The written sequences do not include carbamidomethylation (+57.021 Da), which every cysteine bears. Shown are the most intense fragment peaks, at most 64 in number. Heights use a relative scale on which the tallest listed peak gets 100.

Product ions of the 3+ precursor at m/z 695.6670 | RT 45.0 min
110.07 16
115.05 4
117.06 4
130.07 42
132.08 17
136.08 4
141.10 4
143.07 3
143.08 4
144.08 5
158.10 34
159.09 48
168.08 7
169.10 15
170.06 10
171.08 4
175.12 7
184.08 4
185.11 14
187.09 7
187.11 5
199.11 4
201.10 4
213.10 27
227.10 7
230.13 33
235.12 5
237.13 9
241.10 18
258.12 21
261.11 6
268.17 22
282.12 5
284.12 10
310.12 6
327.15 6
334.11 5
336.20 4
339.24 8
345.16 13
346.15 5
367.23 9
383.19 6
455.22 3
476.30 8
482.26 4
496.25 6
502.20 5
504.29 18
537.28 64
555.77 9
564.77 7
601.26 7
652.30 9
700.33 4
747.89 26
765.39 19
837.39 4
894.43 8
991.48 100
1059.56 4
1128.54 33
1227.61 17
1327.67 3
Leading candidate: WASMDPAVVHPELN[+0.9840]GAAYR (confident, 99%)
Modifications: deamidation on N14
Precursor mass error: +0.3 ppm
From protein: C-terminal-binding protein 1 (CTBP1, Q13363)
Residues: 362-380
Species: Homo sapiens
Order taken from the database: W1-A2, M4-D5, P6-V8, G15-Y18
Matched peaks: imm H (110.07) | imm Y (136.08) | int. PA-CO (141.10) | int. AA (143.08) | imm W (159.09) | int. PA (169.10) | y1 (175.12) | int. PE-CO (199.11) | int. PE (227.10) | a2 (230.13) | int. HP (235.12) | int. VH (237.13) | b2 (258.12) | int. PAV (268.17) | int. DPA (284.12) | b3-H2O (327.15) | int. SMD (334.11) | int. VVH (336.20) | b3 (345.16) | int. PAVV (367.23) | y7++ (383.19) | int. PELN[+0.9840] (455.22) | y9++ (496.25) | int. PAVVH (504.29) | y5 (537.28) | y10-H2O++ (555.77) | y10++ (564.77) | y6 (652.30) | y14++ (747.89) | y7 (765.39) | y8 (894.43) | y9 (991.48) | y10 (1128.54) | y11 (1227.61)

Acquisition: The biological source of the sample is Homo sapiens. The peptide ions were fragmented by HCD.